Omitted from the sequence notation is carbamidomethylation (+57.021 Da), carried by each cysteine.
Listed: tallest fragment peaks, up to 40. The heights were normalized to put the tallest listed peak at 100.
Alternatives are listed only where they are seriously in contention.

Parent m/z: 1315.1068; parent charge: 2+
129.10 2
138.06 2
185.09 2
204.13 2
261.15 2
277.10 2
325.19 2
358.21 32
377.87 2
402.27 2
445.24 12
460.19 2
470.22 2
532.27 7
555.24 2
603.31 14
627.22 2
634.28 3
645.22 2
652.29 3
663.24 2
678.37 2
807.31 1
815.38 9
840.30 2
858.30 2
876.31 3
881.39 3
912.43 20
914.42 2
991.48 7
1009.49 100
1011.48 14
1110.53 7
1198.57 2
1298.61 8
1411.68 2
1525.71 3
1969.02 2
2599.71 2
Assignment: GSSPSSCGSSPLNITSTPPPDASSPGGK
Probability: 0.90
Formula: C107H173N31O44S | Theoretical neutral mass: 2628.1973 Da | Precursor mass error: +0.6 ppm | Intensity explained: 82% | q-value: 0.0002 | Protein: Basic helix-loop-helix ARNT-like protein 1 (BMAL1, O00327) | Protein positions: 511-538 | Organism: Homo sapiens
Assignments: 204.13 = y2, 261.15 = y3, 358.21 = y4, 445.24 = y5, 532.27 = y6, 603.31 = y7, 815.38 = y9, 912.43 = y10, 1009.49 = y11, 1110.53 = y12, 1298.61 = y14, 1411.68 = y15, 663.24 = b7, 129.10 = y1-H2O, 991.48 = y11-H2O, 645.22 = b7-H2O, 876.31 = b10-H2O, 185.09 = int. SP, 325.19 = int. PLN, 555.24 = int. PPDASS

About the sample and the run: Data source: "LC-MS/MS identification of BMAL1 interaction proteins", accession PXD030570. Species: Homo sapiens. For digestion, trypsin was used. How were the spectra acquired? On Q Exactive, using HCD.